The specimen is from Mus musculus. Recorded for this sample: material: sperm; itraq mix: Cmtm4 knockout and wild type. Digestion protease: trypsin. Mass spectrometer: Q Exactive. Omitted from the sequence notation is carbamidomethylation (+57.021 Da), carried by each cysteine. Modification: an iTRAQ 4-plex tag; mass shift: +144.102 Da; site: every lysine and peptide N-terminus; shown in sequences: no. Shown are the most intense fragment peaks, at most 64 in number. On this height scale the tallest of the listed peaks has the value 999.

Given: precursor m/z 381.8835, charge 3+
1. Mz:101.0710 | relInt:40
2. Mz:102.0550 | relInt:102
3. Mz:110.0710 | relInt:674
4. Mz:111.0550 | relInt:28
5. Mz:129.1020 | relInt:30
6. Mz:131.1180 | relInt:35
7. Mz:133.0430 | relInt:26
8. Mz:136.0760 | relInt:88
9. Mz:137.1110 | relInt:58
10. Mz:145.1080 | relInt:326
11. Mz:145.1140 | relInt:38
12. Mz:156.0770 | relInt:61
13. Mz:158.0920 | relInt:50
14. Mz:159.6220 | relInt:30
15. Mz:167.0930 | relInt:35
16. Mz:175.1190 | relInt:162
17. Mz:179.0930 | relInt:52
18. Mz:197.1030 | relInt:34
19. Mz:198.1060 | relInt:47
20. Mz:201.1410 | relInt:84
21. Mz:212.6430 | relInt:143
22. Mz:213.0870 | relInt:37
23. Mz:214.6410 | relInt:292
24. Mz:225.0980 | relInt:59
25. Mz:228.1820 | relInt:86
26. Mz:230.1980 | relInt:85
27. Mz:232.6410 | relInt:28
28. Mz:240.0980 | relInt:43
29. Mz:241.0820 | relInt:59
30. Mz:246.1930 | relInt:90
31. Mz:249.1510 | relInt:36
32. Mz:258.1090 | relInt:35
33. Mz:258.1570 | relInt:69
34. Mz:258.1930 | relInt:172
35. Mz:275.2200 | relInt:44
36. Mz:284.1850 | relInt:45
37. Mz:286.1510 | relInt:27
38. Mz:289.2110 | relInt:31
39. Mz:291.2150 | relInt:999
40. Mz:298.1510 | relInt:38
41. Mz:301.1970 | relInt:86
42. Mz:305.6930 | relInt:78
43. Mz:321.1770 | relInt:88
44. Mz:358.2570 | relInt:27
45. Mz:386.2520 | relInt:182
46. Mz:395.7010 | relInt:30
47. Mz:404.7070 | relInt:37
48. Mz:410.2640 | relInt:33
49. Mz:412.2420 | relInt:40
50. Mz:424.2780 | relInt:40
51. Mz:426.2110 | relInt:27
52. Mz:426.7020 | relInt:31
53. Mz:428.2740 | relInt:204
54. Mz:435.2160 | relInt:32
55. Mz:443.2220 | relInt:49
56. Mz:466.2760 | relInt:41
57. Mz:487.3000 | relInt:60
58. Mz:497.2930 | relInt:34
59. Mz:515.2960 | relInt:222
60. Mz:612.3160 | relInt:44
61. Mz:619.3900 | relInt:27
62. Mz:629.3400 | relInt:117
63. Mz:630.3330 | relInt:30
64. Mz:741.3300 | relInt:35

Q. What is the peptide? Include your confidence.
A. IQENSHK 0.99

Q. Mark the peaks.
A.
ion	m/z
immonium Q	101.0710
immonium E	102.0550
immonium H	110.0710
intact tag	145.1080
SH-CO internal	197.1030
y2 2+	214.6410
SH internal	225.0980
a1	230.1980
QE-H2O internal	240.0980
y3-H2O 2+	249.1510
QE internal	258.1090
y3 2+	258.1570
b1	258.1930
y1	291.2150
a2	358.2570
b2	386.2520
y2-H2O	410.2640
y2	428.2740
y6-NH3 2+	435.2160
a3	487.3000
y3-H2O	497.2930
b3	515.2960
b4-NH3	612.3160
b4	629.3400